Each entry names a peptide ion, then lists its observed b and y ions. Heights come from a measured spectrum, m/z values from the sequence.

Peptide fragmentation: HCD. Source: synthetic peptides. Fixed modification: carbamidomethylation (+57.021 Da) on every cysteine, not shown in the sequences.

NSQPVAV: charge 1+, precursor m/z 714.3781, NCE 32
118.086	2	y1
189.123	6	y2
202.082	9	b2
288.192	6	y3
330.141	45	b3
385.245	100	y4
427.194	9	b4
526.262	8	b5
597.299	5	b6

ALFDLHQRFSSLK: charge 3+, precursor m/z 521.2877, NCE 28
147.113	2	y1
185.128	10	b2
433.248	2	y7++
501.778	6	y8++
558.320	13	y9++
615.833	20	y10++
689.367	100	y11++
745.909	5	y12++

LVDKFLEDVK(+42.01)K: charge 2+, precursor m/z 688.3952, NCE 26
147.113	23	y1
213.160	21	b2
317.218	35	y2
328.187	18	b3
416.287	32	y3
456.282	17	b4
480.755	2	b8++
524.805	33	y8++
531.314	26	y4
582.319	100	y9++
603.350	27	b5
615.342	3	b10++
631.853	30	y10++
660.356	36	y5
716.434	19	b6
773.440	56	y6
845.477	14	b7
920.509	84	y7
960.504	21	b8
1048.604	15	y8
1059.572	18	b9
1163.631	44	y9
1229.678	17	b10
1262.699	2	y10

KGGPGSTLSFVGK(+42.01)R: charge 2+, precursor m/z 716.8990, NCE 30
175.119	29	y1
186.124	11	b2
243.145	11	b3
345.224	3	y2
397.219	3	b5
402.246	38	y3
484.251	17	b6
501.314	26	y4
585.299	8	b7
595.830	53	y11++
624.341	59	y12++
648.383	30	y5
652.852	26	y13++
698.383	15	b8
735.415	82	y6
785.415	9	b9
848.499	52	y7
932.484	9	b10
949.547	68	y8
1031.552	22	b11
1036.579	30	y9
1093.600	30	y10
1190.653	49	y11
1247.674	31	y12
1258.679	11	b13
1304.696	100	y13

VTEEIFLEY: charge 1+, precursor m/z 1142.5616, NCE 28
182.081	2	y1
201.123	12	b2
311.124	13	y2
330.166	11	b3
424.208	7	y3
459.209	100	b4
571.276	9	y4
572.293	73	b5
684.360	3	y5
719.361	76	b6
832.445	29	b7
961.488	14	b8

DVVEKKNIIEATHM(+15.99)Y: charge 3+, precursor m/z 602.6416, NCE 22
182.081	23	y1
215.103	56	b2
314.171	21	b3
329.117	37	y2
440.697	12	y7++
443.214	8	b4
463.769	19	b8++
466.175	6	y3
520.311	40	b9++
567.223	12	y4
584.832	19	b10++
618.308	10	y10++
620.351	6	b11++
638.260	29	y5
670.875	4	b12++
682.356	19	y11++
699.404	4	b6
739.404	58	b13++
746.877	46	y12++
767.303	75	y6
796.411	100	y13++
812.922	8	b14++
880.387	21	y7
926.531	6	b8

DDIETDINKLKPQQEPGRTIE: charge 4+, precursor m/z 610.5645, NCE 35
148.060	44	y1
231.061	75	b2
261.145	9	y2
336.687	26	y6++
344.145	10	b3
362.192	3	y3
465.238	2	y8++
473.188	2	b4
504.263	4	b13+++
529.267	1	y9++
546.637	10	y14+++
575.315	10	y5
577.794	45	y10++
584.332	15	y15+++
622.674	13	y16+++
641.841	19	y11++
656.357	56	y17+++
672.367	100	y6
698.383	17	y12++
699.371	80	y18+++
737.066	33	y19+++
762.431	18	y13++
775.408	7	y20+++
801.410	25	y7
819.452	28	y14++
875.994	10	y15++
929.469	9	y8
933.508	11	y16++
984.031	16	y17++
1048.553	6	y18++
1057.527	2	y9
1154.580	16	y10

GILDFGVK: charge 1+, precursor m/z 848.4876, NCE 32
147.113	15	y1
171.113	21	b2
246.181	13	y2
284.197	13	b3
303.203	63	y3
399.224	22	b4
450.271	100	y4
546.292	9	b5
565.298	44	y5
603.314	20	b6
678.382	34	y6
702.382	15	b7

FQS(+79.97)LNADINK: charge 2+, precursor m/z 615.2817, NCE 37
147.113	36	y1
261.156	100	y2
276.134	41	b2
374.240	54	y3
443.133	6	b3
489.267	39	y4
560.304	45	y5
674.347	46	y6
787.431	23	y7
954.429	7	y8

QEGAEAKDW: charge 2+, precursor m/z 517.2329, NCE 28
205.097	46	y1
258.108	54	b2
315.130	4	b3
320.124	46	y2
360.172	7	y6++
386.167	4	b4
388.682	7	y7++
415.188	7	b8++
448.219	50	y3
519.256	100	y4
648.299	79	y5
714.342	7	b7
719.336	18	y6
776.357	82	y7
829.369	14	b8
905.400	14	y8

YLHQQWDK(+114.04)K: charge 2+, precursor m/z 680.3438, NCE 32
147.113	20	y1
389.251	50	y2
414.214	41	b3
542.272	100	b4
598.812	8	y8++
690.357	13	y4
818.416	9	y5
946.474	22	y6
971.437	14	b7
1083.533	16	y7

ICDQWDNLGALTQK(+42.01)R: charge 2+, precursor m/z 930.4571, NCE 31
175.119	10	y1
274.122	19	b2
345.224	9	y2
389.149	11	b3
473.283	13	y3
517.208	8	b4
574.331	31	y4
687.415	28	y5
703.287	6	b5
758.452	19	y6
815.473	100	y7
818.314	4	b6
928.557	28	y8
932.357	5	b7
1042.600	40	y9
1045.441	4	b8
1157.627	51	y10
1343.707	39	y11
1471.765	6	y12
1586.792	18	y13

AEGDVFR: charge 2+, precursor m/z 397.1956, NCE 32
175.119	20	y1
201.087	18	b2
322.187	22	y2
421.256	48	y3
536.283	8	y4
593.304	100	y5
722.347	17	y6

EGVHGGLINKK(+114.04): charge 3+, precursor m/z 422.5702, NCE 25
187.071	3	b2
252.150	4	y3++
261.156	13	y1
308.692	11	y4++
325.666	3	b7++
365.235	4	y5++
389.251	25	y2
393.745	6	y6++
423.199	15	b4
480.220	3	b5
490.785	13	y8++
503.294	100	y3
537.242	7	b6
540.320	15	y9++
568.830	12	y10++
616.378	22	y4
650.326	62	b7
729.462	12	y5
763.410	11	b8
786.483	6	y6
843.505	3	y7
877.453	3	b9
1005.548	4	b10